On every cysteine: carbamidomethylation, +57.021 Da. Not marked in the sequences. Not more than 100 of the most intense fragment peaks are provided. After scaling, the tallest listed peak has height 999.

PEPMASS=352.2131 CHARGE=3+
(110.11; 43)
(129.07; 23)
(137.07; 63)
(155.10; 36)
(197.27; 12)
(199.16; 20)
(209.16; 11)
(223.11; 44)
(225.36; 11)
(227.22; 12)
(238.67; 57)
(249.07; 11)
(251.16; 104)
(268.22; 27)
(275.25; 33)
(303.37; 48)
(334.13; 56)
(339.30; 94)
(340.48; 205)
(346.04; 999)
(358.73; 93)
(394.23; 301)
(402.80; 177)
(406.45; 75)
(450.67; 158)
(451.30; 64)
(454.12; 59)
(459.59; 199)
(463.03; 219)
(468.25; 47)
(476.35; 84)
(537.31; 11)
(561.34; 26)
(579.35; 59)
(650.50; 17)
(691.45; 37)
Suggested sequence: HLLSQHALK[Label:13C(6)15N(2)]
P(correct): 0.99
Molecular formula: C41[13C]6H79N13[15N]2O12
Cleavages seen: 8 of 8
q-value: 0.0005
Stretches of unproven order: none
Marked peaks: 155.10 [y1]; 268.22 [y2]; 339.30 [y3]; 476.35 [y4]; 238.67 [y4^2]; 691.45 [y6]; 346.04 [y6^2]; 402.80 [y7^2]; 459.59 [y8^2]; 251.16 [b2]; 451.30 [b4]; 579.35 [b5]; 358.73 [b6^2]; 394.23 [b7^2]; 137.07 [y1-18]; 561.34 [b5-18]; 223.11 [a2]

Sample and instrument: Sample species: Staphylococcus aureus subsp. aureus str. Newman. The sample: strain: Newman; material: cells; medium: chemically defined medium without methionine; treatment: methionine addition after methionine deprivation; dose: 10 mM methionine. The digest was prepared with trypsin. MS2 resolution: low (0.5 m/z tolerance).